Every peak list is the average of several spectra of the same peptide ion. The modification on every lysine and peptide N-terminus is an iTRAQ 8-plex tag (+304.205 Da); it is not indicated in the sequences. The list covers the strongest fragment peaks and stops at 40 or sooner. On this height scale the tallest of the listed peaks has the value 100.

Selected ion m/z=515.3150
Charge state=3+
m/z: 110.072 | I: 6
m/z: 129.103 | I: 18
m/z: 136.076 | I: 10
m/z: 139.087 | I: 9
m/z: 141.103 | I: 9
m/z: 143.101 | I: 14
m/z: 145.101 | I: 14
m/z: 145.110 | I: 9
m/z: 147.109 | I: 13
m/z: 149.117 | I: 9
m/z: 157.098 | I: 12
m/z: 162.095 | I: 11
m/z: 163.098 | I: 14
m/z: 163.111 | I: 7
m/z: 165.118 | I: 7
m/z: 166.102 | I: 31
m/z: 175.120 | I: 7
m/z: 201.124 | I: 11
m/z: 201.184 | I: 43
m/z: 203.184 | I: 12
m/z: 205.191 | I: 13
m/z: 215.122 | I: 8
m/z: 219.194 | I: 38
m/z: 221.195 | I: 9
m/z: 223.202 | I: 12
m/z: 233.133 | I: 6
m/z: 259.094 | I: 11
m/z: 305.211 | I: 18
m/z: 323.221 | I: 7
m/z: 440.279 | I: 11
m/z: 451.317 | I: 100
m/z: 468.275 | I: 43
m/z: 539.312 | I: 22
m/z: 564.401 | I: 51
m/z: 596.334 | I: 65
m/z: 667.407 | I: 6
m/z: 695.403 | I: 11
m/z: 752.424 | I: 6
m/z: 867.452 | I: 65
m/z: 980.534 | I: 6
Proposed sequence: YAGVGDIIK (0.99)
Molecular formula: C57[13C]14H118N16[15N]2O19; Theoretical neutral mass: 1542.9231 Da; Share of listed intensity explained: 57%; Backbone bonds with an ion: 8 of 8; Organism: Escherichia coli; Order taken from the database: none
Explained peaks: 451.317 = y1+ +K, 564.401 = y2+ +I, 468.275 = b1+ +Y, 539.312 = b2+ +A, 596.334 = b3+ +G, 695.403 = b4+ +V, 752.424 = b5+ +G, 867.452 = b6+ +D, 980.534 = b7+ +I, 440.279 = a1+, 667.407 = a4+, 129.103 = int(GV-CO), 157.098 = int(GV), 136.076 = imm Y, 305.211 = intact tag

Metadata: Sample source (organism): Escherichia coli. The peptide ions were fragmented by HCD.